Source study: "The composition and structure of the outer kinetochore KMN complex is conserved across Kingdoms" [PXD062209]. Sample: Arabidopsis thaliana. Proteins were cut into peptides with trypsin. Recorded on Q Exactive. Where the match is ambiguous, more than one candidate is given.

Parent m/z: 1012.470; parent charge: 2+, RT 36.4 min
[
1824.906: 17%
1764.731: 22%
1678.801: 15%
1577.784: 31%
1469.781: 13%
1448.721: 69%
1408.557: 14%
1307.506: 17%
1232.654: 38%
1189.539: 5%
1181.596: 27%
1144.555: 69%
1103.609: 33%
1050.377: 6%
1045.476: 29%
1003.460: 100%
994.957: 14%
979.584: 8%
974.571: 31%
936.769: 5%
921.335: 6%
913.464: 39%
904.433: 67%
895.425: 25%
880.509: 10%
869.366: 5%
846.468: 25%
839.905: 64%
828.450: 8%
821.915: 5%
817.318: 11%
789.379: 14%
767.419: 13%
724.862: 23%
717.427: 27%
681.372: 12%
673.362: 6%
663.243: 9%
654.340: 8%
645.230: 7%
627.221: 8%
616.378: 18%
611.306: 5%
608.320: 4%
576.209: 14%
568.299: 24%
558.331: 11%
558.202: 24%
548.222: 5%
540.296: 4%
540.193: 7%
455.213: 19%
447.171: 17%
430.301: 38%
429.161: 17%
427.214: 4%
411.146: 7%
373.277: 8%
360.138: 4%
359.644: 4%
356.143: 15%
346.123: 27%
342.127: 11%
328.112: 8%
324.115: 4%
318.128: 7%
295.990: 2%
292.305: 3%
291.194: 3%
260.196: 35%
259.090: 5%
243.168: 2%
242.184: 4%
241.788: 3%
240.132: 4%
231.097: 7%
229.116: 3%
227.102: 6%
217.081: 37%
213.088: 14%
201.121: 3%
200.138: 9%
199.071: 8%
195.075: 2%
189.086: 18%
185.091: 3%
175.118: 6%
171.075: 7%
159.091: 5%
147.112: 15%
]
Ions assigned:
| m/z | ion |
|---|---|
| 147.112 | y1 |
| 260.196 | y2 |
| 373.277 | y3 |
| 430.301 | y4 |
| 616.378 | y5 |
| 717.427 | y6 |
| 846.468 | y7 |
| 974.571 | y8 |
| 1103.609 | y9 |
| 1232.654 | y10 |
| 1448.721 | y12 |
| 724.862 | y12 2+ |
| 1577.784 | y13 |
| 789.379 | y13 2+ |
| 1678.801 | y14 |
| 839.905 | y14 2+ |
| 904.433 | y15 2+ |
| 217.081 | b2 |
| 346.123 | b3 |
| 447.171 | b4 |
| 576.209 | b5 |
| 663.243 | b6 |
| 921.335 | b8 |
| 1050.377 | b9 |
| 1307.506 | b11 |
| 1408.557 | b12 |
| 1764.731 | b15 |
| 242.184 | y2-H2O |
| 243.168 | y2-NH3 |
| 828.450 | y7-H2O |
| 608.320 | y10-NH3 2+ |
| 895.425 | y15-H2O 2+ |
| 199.071 | b2-H2O |
| 328.112 | b3-H2O |
| 429.161 | b4-H2O |
| 558.202 | b5-H2O |
| 645.230 | b6-H2O |
| 817.318 | b14-H2O 2+ |
| 189.086 | a2 |
| 318.128 | a3 |
| 1003.460 | parent-H2O 2+ |
| 213.088 | internal ET-H2O |
| 231.097 | internal ET |
| 259.090 | internal EE |
| 342.127 | internal EET-H2O |
| 360.138 | internal EET |
| 159.091 | W immonium |
What it could be: {"SEETESEEEKETWGLLK": "99%"}
Mods: none
Formula: C86H134N20O36
Intensity explained: 69%
Bond coverage: 15 of 16
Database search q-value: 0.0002
Observed mass: 2022.925 Da